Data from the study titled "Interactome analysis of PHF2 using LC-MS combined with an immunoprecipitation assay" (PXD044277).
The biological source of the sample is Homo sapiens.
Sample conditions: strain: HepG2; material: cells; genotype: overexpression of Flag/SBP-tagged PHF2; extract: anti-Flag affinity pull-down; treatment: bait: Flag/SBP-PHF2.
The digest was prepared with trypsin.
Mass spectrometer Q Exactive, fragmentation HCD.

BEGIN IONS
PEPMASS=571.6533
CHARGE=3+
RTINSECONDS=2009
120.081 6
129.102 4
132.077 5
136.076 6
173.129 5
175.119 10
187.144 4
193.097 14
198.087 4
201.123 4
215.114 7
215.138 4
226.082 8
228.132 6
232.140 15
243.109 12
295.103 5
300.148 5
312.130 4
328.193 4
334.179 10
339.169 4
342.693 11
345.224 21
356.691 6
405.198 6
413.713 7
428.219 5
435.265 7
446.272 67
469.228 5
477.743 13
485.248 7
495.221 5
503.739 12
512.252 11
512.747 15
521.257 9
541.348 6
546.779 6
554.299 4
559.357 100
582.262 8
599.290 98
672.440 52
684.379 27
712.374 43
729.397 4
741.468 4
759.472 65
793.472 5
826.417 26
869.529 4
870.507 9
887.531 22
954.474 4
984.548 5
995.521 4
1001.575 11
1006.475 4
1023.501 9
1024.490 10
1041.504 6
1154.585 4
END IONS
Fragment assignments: 175.119 = y1 +R | 232.140 = y2 +G | 345.224 = y3 +L | 446.272 = y4 +T | 559.357 = y5 +L | 672.440 = y6 +L | 759.472 = y7 +S | 887.531 = y8 +Q | 1001.575 = y9 +N | 485.248 = b5 | 599.290 = b6 +N | 300.148 = b6²⁺ | 712.374 = b7 +I | 356.691 = b7²⁺ | 826.417 = b8 +N | 413.713 = b8²⁺ | 954.474 = b9 +Q | 477.743 = b9²⁺ | 1041.504 = b10 +S | 521.257 = b10²⁺ | 1154.585 = b11 +L | 215.114 = y2-NH3 | 541.348 = y5-H2O | 741.468 = y7-H2O | 869.529 = y8-H2O | 870.507 = y8-NH3 | 435.265 = y8-H2O²⁺ | 984.548 = y9-NH3 | 582.262 = b6-NH3 | 405.198 = b8-NH3²⁺ | 469.228 = b9-NH3²⁺ | 1023.501 = b10-H2O | 1024.490 = b10-NH3 | 512.252 = b10-H2O²⁺ | 512.747 = b10-NH3²⁺ | 684.379 = a7 | 173.129 = internal-SL-CO | 187.144 = internal-LT-CO | 201.123 = internal-SL | 215.138 = internal-LT | 243.109 = internal-NQ
Possible identities:
1. AREAGNINQSLLTLGR (secure)
PTMs: none
Precursor mass error: +3.0 ppm
Intensity explained: 84%
Bond coverage: 11 of 15
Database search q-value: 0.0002
Protein: Kinesin-like protein KIF11 (KIF11, P52732)
Species: Homo sapiens